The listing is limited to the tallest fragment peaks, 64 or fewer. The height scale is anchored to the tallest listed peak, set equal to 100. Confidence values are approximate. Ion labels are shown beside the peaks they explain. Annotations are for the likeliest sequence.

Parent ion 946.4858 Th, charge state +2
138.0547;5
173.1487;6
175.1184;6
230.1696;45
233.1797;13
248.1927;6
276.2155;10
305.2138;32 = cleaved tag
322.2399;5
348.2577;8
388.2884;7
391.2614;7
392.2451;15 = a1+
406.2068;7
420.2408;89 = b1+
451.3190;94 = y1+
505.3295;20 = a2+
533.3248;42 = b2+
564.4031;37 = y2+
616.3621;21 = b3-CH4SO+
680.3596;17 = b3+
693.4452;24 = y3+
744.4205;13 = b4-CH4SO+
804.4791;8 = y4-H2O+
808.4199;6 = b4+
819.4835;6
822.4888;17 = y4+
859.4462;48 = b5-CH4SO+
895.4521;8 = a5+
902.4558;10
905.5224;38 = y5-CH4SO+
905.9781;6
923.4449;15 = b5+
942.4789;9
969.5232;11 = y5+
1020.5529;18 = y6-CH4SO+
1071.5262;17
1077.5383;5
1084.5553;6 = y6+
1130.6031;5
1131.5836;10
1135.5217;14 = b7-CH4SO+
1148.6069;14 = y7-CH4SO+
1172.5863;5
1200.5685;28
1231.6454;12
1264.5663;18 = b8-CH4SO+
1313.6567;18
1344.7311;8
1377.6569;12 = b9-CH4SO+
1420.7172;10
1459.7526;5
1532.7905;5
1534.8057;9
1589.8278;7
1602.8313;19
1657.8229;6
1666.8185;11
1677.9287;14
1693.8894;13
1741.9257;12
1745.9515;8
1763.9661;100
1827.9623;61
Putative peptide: [TMTpro]-DLM[Oxidation]QDM[Oxidation]EELK[TMTpro]
Estimated probability: 0.99
Modified residues: a TMTpro tag on the N-terminus, oxidation on M3, oxidation on M6 and a TMTpro tag on K10
Calculated monoisotopic mass: 1890.9564 Da
Bonds covered: 9 of 9
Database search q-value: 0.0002
Protein: CAP-Gly domain-containing linker protein 1 (Clip1, Q922J3)
Residues: 1020-1029
Species: Mus musculus
Residues the ladder does not order: none

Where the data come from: organism=Mus musculus. Sample conditions: strain: C57BL/6J; genotype: wild type; mixed in run: ages 6, 15, 24 and 30 months. Digestion protease: trypsin. MS instrument: Orbitrap Fusion Lumos.